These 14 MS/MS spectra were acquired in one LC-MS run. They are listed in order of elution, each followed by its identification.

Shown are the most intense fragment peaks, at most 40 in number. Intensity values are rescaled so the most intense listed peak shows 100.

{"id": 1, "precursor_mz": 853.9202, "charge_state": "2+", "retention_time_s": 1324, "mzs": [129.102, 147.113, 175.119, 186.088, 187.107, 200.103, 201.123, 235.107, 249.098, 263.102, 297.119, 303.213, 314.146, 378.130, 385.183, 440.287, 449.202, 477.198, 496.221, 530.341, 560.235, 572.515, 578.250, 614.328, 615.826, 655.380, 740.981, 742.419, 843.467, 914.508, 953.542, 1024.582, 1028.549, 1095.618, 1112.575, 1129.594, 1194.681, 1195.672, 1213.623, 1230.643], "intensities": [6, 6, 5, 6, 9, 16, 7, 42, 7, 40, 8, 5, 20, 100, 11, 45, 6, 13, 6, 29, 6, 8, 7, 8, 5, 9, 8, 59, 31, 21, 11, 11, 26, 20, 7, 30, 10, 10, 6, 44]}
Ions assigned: 378.13 [b3], 742.42 [y6], 1230.64 [y11], 235.11 [a2], 263.10 [b2], 843.47 [y7], 1129.59 [y10], 530.34 [y4], 1028.55 [y9], 914.51 [y8], 477.20 [b4], 578.25 [b5], 1112.58 [y10-NH3], 201.12 [internal-VT], 449.20 [a4], 129.10 [y1-H2O], 560.24 [b5-H2O], 186.09 [internal-NA], 1213.62 [y11-NH3], 147.11 [y1], 303.21 [y2], 615.83 [y11 2+]
Assignment: DFDVTTNATPDQVRK
Certainty: near certain, 99%
Precursor error: -0.7 ppm
Intensity explained: 69%
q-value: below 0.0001

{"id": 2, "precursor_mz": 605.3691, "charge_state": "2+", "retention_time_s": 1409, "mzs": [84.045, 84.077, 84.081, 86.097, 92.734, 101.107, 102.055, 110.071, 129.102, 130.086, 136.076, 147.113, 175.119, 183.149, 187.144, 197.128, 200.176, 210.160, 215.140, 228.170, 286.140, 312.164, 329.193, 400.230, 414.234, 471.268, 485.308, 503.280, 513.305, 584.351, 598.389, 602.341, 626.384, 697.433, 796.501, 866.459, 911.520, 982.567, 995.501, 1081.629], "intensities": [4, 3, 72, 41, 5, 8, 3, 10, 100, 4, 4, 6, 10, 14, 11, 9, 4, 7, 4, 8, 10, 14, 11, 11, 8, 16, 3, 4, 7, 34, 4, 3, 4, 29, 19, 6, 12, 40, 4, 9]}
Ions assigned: 84.08 [imm. K-NH3], 86.10 [imm. L/I], 982.57 [y10], 584.35 [y6], 697.43 [y7], 796.50 [y8], 471.27 [y5], 312.16 [y3-NH3], 911.52 [y9], 329.19 [y3], 400.23 [y4], 175.12 [y1], 286.14 [internal-VAD], 1081.63 [y11], 414.23 [b4], 101.11 [a1], 228.17 [b2], 513.31 [b5], 210.16 [b2-H2O], 626.38 [b6], 598.39 [a6], 200.18 [a2], 485.31 [a5]
Assignment: KVADVILAAPGR
Certainty: near certain, 99%
Precursor error: -0.4 ppm
Intensity explained: 66%
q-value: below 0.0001

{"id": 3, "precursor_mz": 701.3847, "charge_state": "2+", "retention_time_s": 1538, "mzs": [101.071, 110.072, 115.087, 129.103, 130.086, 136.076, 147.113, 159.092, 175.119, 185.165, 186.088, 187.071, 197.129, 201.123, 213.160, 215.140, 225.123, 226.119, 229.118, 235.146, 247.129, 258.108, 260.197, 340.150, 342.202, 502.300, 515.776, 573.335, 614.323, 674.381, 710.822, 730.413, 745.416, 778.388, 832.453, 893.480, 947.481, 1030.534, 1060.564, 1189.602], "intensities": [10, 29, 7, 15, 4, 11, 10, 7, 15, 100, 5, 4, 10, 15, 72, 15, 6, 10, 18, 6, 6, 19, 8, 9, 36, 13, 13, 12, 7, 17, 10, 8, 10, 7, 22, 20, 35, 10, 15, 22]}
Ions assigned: 185.17 [a2], 213.16 [b2], 342.20 [b3], 947.48 [y9], 1189.60 [y11], 832.45 [y8], 229.12 [internal-VE], 674.38 [y6], 201.12 [internal-VE-CO], 1060.56 [y10], 129.10 [y1-H2O], 502.30 [y4], 573.34 [y5], 745.42 [y7], 147.11 [y1], 101.07 [imm. Q], 260.20 [y2], 186.09 [internal-AN], 130.09 [y1-NH3]
Assignment: IVEIDSATANQLK
Certainty: near certain, 99%
Precursor error: +2.7 ppm
Intensity explained: 66%
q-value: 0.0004

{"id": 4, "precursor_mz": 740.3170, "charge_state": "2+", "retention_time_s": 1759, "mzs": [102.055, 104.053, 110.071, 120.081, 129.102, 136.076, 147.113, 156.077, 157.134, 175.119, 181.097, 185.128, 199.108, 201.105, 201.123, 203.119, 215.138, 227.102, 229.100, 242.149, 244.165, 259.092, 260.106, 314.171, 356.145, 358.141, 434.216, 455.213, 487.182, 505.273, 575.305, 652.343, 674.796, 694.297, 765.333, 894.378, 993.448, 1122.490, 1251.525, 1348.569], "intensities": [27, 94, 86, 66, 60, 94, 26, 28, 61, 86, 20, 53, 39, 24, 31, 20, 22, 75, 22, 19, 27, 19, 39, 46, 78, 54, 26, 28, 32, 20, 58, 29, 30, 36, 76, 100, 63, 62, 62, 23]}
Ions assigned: 894.38 [y7], 104.05 [imm. M], 175.12 [y1], 356.15 [internal-PEE], 765.33 [y6], 227.10 [internal-PE], 993.45 [y8], 1122.49 [y9], 1251.53 [y10], 358.14 [b3], 199.11 [internal-PE-CO], 260.11 [internal-MQ], 694.30 [y5], 487.18 [b4], 674.80 [y11 2+], 455.21 [internal-PEEV], 102.06 [imm. E], 434.22 [y3], 201.11 [a2], 1348.57 [y11], 229.10 [b2], 259.09 [internal-EE]
Assignment: MPEEVEAMEMQR
Certainty: near certain, 99%
Precursor error: -0.6 ppm
Intensity explained: 59%
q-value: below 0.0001

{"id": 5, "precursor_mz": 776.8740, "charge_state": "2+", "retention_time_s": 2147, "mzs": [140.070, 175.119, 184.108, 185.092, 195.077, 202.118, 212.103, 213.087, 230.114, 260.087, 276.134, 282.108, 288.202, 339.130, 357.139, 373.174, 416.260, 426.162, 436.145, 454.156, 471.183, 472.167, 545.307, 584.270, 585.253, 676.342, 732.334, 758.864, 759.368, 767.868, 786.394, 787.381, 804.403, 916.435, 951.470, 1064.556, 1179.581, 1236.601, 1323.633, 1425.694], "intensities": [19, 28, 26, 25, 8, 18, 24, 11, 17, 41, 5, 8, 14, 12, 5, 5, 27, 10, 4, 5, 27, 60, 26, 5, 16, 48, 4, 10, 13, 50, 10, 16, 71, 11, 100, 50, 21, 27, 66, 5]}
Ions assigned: 951.47 [y7], 804.40 [y6], 1323.63 [y11], 472.17 [b5-NH3], 1064.56 [y8], 767.87 [p-H2O 2+], 676.34 [y5], 260.09 [internal-SGD], 175.12 [y1], 1236.60 [y10], 416.26 [y3], 471.18 [b5-H2O], 545.31 [y4], 212.10 [b2-H2O], 1179.58 [y9], 202.12 [a2], 230.11 [b2], 585.25 [b6-NH3], 787.38 [y6-NH3], 288.20 [y2], 213.09 [b2-NH3], 786.39 [y6-H2O], 584.27 [b6-H2O], 276.13 [internal-FQ], 357.14 [b4-NH3], 373.17 [internal-SGDL]
Assignment: QTSGDLFQMEQIR
Certainty: near certain, 99%
Precursor error: -1.1 ppm
Intensity explained: 83%
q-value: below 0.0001

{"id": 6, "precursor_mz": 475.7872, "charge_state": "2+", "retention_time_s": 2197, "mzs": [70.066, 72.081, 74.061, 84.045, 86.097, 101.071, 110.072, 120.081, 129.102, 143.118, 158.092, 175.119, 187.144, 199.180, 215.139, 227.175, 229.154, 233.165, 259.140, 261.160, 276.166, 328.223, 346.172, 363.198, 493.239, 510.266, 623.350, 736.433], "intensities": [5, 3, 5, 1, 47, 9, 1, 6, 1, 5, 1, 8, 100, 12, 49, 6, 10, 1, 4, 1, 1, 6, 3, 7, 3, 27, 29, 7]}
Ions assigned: 187.14 [a2], 215.14 [b2], 86.10 [imm. L/I], 623.35 [y5], 510.27 [y4], 199.18 [internal-LI-CO], 175.12 [y1], 736.43 [y6], 363.20 [y3], 227.18 [internal-LI], 328.22 [b3], 120.08 [imm. F], 74.06 [a1], 259.14 [y2-NH3], 493.24 [y4-NH3], 346.17 [y3-NH3], 158.09 [y1-NH3], 261.16 [internal-LF], 233.17 [internal-LF-CO], 276.17 [y2]
Assignment: TLILFSTR
Certainty: near certain, 99%
Precursor error: +0.2 ppm
Intensity explained: 90%
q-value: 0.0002

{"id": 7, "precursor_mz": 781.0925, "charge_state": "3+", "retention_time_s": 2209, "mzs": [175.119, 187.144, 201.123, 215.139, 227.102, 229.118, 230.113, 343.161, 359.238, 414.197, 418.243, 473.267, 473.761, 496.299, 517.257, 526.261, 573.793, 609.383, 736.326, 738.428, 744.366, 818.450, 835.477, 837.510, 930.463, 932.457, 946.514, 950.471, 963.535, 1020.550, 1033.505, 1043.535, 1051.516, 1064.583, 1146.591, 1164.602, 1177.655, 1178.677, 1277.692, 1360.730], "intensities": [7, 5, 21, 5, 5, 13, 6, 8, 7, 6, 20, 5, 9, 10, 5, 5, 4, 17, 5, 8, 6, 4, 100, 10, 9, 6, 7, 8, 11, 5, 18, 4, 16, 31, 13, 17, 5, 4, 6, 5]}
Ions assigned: 835.48 [y7], 1064.58 [y9], 201.12 [a2], 418.24 [y7 2+], 1033.51 [b10-H2O], 1164.60 [b11], 609.38 [y5], 1051.52 [b10], 229.12 [b2], 1146.59 [b11-H2O], 963.54 [y8], 496.30 [y4], 473.76 [y8-NH3 2+], 738.43 [y6], 343.16 [b3], 950.47 [b9], 175.12 [y1], 359.24 [y3], 946.51 [y8-NH3], 932.46 [b9-H2O], 230.11 [internal-TQ], 414.20 [b4], 1277.69 [b12], 215.14 [internal-TI], 517.26 [b10-H2O 2+], 227.10 [internal-PE], 526.26 [b10 2+], 473.27 [y8-H2O 2+], 1360.73 [b13-H2O], 187.14 [internal-TI-CO], 573.79 [b11-H2O 2+], 818.45 [y7-NH3]
Assignment: DLNAQGHTITLITQPELHAIR
Certainty: near certain, 99%
Precursor error: +0.3 ppm
Intensity explained: 89%
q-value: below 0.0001
Source protein: DNA phosphorothioation protein DptC (dptC, E2D677)
Protein's organism: Salmonella enterica

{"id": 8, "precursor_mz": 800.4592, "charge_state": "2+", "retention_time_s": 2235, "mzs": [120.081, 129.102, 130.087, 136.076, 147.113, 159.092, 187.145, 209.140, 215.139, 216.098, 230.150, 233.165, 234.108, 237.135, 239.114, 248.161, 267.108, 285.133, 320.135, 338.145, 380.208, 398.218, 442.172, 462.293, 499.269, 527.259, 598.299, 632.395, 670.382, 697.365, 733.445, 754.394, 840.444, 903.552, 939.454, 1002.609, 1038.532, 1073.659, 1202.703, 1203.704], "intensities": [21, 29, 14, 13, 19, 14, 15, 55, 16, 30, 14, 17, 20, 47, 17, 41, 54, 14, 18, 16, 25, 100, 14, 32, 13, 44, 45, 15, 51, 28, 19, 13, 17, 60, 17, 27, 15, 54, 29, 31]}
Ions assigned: 398.22 [b3], 903.55 [y9], 1073.66 [y11], 267.11 [internal-HE], 670.38 [y13 2+], 598.30 [b5], 527.26 [b4], 248.16 [y2], 462.29 [y4], 1203.70 [y12 isotope], 1202.70 [y12], 129.10 [y1-H2O], 697.37 [b6], 1002.61 [y10], 380.21 [b3-H2O], 120.08 [imm. F], 733.45 [y7], 147.11 [y1], 320.14 [internal-HEA-H2O], 239.11 [internal-HE-CO], 233.17 [a2], 338.15 [internal-HEA], 215.14 [internal-LT], 632.40 [y6], 187.15 [internal-LT-CO], 285.13 [internal-FH], 130.09 [y1-NH3], 230.15 [y2-H2O], 754.39 [b7], 499.27 [a4]
Assignment: LFHEAVGLTGITLTK
Certainty: near certain, 99%
Precursor error: +0.4 ppm
Intensity explained: 79%
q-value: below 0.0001

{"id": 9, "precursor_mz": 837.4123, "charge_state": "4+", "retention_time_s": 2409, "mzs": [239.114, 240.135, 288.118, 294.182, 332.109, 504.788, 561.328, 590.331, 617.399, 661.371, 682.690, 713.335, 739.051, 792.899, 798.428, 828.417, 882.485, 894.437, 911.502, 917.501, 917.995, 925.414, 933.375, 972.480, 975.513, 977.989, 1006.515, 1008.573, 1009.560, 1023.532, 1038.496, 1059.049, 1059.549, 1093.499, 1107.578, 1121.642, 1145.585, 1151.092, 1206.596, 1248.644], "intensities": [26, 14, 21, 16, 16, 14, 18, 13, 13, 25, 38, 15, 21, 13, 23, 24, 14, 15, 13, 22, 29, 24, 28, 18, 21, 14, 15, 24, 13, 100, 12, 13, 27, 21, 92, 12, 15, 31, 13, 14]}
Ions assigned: 1023.53 [y18 2+], 1107.58 [y20 2+], 682.69 [y18 3+], 1151.09 [y21 2+], 918.00 [y16 2+ isotope], 933.38 [b9], 1059.55 [y19 2+ isotope], 661.37 [y6], 1008.57 [y9], 798.43 [y7], 917.50 [y16 2+], 288.12 [internal-TGE], 561.33 [y10 2+], 332.11 [internal-TDD], 713.34 [internal-PDAWSR], 240.14 [b3-H2O], 504.79 [y9 2+], 911.50 [y8], 590.33 [y5], 1059.05 [y19 2+], 1121.64 [y10]
Assignment: VTGETNTDDLSPAPDAWSRPDIPLHAQAMLK
Certainty: very likely, 90%
Precursor error: -2.9 ppm
Intensity explained: 65%
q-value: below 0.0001

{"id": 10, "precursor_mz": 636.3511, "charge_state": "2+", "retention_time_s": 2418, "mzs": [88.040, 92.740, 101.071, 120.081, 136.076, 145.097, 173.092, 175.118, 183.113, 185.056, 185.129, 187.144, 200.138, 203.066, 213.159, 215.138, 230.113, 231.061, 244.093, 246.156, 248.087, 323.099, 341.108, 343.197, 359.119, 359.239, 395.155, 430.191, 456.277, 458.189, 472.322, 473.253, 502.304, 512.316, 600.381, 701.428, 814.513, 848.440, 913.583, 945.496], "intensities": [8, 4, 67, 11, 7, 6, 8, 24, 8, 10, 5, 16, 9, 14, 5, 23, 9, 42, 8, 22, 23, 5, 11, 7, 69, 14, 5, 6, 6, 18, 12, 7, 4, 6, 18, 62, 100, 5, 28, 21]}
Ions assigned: 814.51 [y7], 359.12 [b3], 101.07 [imm. Q], 701.43 [y6], 231.06 [b2], 913.58 [y8], 175.12 [y1], 215.14 [internal-LT], 246.16 [y2], 458.19 [b4], 600.38 [y5], 187.14 [internal-LT-CO], 359.24 [y3], 203.07 [a2], 472.32 [y4], 341.11 [b3-H2O], 230.11 [internal-TQ], 88.04 [a1], 244.09 [internal-DQ], 343.20 [internal-LTQ], 430.19 [a4], 512.32 [y9-H2O 2+], 185.13 [internal-IA], 213.16 [internal-VL]
Assignment: DDQVLTQLIAR
Certainty: near certain, 99%
Precursor error: -0.4 ppm
Intensity explained: 81%
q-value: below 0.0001

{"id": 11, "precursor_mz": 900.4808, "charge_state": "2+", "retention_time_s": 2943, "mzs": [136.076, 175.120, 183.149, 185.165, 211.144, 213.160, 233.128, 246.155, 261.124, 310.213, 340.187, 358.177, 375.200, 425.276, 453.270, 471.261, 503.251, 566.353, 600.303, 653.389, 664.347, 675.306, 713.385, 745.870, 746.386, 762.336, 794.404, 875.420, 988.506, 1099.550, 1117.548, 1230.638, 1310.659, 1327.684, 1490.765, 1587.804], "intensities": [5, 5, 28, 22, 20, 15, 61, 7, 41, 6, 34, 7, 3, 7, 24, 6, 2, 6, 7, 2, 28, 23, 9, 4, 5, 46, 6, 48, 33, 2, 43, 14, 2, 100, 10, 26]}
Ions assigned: 1327.68 [y12], 233.13 [internal-PY-CO], 875.42 [y8], 762.34 [y7], 1117.55 [y10], 261.12 [internal-PY], 340.19 [internal-PIE], 988.51 [y9], 183.15 [internal-IP-CO], 664.35 [y12 2+], 1587.80 [y14], 453.27 [internal-PIEI], 675.31 [y6], 185.17 [a2], 211.14 [internal-IP], 213.16 [b2], 1230.64 [y11], 713.39 [internal-PYPIEI], 246.16 [y2], 600.30 [internal-PYPIE], 358.18 [y3-NH3], 471.26 [internal-IPYP], 566.35 [internal-PIEII], 794.40 [y14 2+], 310.21 [b3], 175.12 [y1], 136.08 [imm. Y], 375.20 [y3], 1310.66 [y12-NH3], 653.39 [internal-PIEIIS], 503.25 [internal-YPIE]
Assignment: VIPYPIEIISGNEEAR
Certainty: near certain, 99%
Precursor error: +0.3 ppm
Intensity explained: 96%
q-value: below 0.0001

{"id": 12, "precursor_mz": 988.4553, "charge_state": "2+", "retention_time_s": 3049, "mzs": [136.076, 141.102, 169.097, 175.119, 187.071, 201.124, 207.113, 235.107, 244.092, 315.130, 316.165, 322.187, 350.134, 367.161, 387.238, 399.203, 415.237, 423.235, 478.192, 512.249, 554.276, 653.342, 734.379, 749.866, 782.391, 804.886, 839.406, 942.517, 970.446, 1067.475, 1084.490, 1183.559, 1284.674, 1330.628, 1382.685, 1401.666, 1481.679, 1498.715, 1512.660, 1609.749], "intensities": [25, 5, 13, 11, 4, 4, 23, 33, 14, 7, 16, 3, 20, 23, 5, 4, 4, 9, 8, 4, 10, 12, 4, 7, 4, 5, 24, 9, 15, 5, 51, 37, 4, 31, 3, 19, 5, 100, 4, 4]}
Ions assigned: 1498.72 [y13], 1084.49 [y9], 1183.56 [y10], 235.11 [b2], 1330.63 [y11], 136.08 [imm. Y], 839.41 [y7], 207.11 [a2], 350.13 [b3], 1401.67 [y12], 316.17 [internal-PAF], 970.45 [y8], 244.09 [internal-DQ], 169.10 [internal-PA], 653.34 [y5], 175.12 [y1], 554.28 [y4], 423.24 [y3], 478.19 [b4], 315.13 [internal-ADQ], 749.87 [y13 2+], 141.10 [internal-PA-CO], 804.89 [y14-H2O 2+], 1481.68 [y13-NH3], 415.24 [internal-PAFV], 782.39 [y6], 187.07 [internal-AD], 1609.75 [y14-NH3], 322.19 [y2]
Assignment: YADQPAFVNMGEVMTFR
Certainty: near certain, 99%
Precursor error: -0.4 ppm
Intensity explained: 88%
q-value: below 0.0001

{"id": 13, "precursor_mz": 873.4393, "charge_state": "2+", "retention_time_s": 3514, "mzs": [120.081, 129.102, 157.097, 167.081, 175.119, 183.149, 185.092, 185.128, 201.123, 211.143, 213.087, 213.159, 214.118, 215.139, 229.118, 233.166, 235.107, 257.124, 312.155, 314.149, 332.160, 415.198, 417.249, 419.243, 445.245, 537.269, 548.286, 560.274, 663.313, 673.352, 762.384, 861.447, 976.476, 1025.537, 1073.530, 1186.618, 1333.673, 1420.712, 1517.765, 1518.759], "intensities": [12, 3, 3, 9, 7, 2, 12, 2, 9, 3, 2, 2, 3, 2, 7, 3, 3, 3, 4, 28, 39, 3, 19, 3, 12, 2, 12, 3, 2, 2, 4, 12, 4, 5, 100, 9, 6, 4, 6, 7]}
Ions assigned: 1073.53 [y9], 332.16 [internal-PSF], 314.15 [internal-PSF-H2O], 445.25 [internal-PSFI], 861.45 [y7], 548.29 [y4], 185.09 [internal-PS], 120.08 [imm. F], 167.08 [internal-PS-H2O], 201.12 [a2], 1186.62 [y10], 229.12 [b2], 1518.76 [y13 isotope], 175.12 [y1], 1517.77 [y13], 1333.67 [y11], 762.38 [y6], 976.48 [y8], 1420.71 [y12], 312.16 [internal-PDV], 560.27 [b5], 419.24 [y3], 157.10 [internal-PS-CO], 235.11 [internal-SF], 211.14 [internal-IP], 213.09 [internal-PD], 673.35 [b6], 537.27 [y9 2+], 183.15 [internal-IP-CO], 663.31 [y5]
Assignment: VEPSFIPDVVDEMLR
Certainty: near certain, 99%
Precursor error: -3.7 ppm
Intensity explained: 88%
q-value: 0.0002

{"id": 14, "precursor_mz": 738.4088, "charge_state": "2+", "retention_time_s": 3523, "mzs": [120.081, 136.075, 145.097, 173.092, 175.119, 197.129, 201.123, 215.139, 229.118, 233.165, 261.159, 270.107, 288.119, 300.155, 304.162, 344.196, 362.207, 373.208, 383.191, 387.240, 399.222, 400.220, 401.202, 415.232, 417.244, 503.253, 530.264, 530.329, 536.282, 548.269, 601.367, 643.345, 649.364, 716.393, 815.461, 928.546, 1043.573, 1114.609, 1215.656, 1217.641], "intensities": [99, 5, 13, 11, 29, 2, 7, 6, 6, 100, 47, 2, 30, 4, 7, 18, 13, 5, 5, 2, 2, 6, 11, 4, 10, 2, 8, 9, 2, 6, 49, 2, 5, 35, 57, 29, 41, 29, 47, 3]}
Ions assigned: 233.17 [a2], 120.08 [imm. F], 815.46 [y7], 601.37 [y5], 1215.66 [y11], 261.16 [b2], 1043.57 [y9], 716.39 [y6], 288.12 [internal-TAD], 1114.61 [y10], 175.12 [y1], 928.55 [y8], 344.20 [b3-H2O], 145.10 [internal-TA-CO], 362.21 [b3], 401.20 [internal-LTAD], 173.09 [internal-TA], 417.24 [y3], 530.33 [y4], 530.26 [b5-H2O], 201.12 [internal-DI-CO], 304.16 [y2], 215.14 [internal-LT], 548.27 [b5], 400.22 [y3-NH3], 229.12 [internal-DI], 415.23 [b4-H2O], 300.16 [internal-ADI], 270.11 [internal-TAD-H2O], 197.13 [internal-LT-H2O], 643.35 [b6-H2O], 399.22 [internal-ADIV]
Assignment: FLTADIVDAILER
Certainty: near certain, 99%
Precursor error: -0.1 ppm
Intensity explained: 96%
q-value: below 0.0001
Source protein: Aspartate--tRNA ligase (aspS, A0A2T9Q4S9)
Protein's organism: Salmonella enterica

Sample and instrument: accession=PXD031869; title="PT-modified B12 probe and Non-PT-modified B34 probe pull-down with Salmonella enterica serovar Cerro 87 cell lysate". Material from Salmonella enterica subsp. enterica serovar Cerro was analysed. Pull-down of proteins from Salmonella enterica serovar Cerro 87 lysate using biotinylated DNA probes with or without phosphorothioate (PT) modification. The design compares proteins bound to the PT-modified probe (B12) with those bound to the non-PT probe (B34), which has the same sequence. Conditions of this sample: strain: Cerro 87; material: cell lysate pull-down; medium: LB; treatment: PT-modified DNA probe B12 pull-down. Digestion: trypsin. MS used: Q Exactive.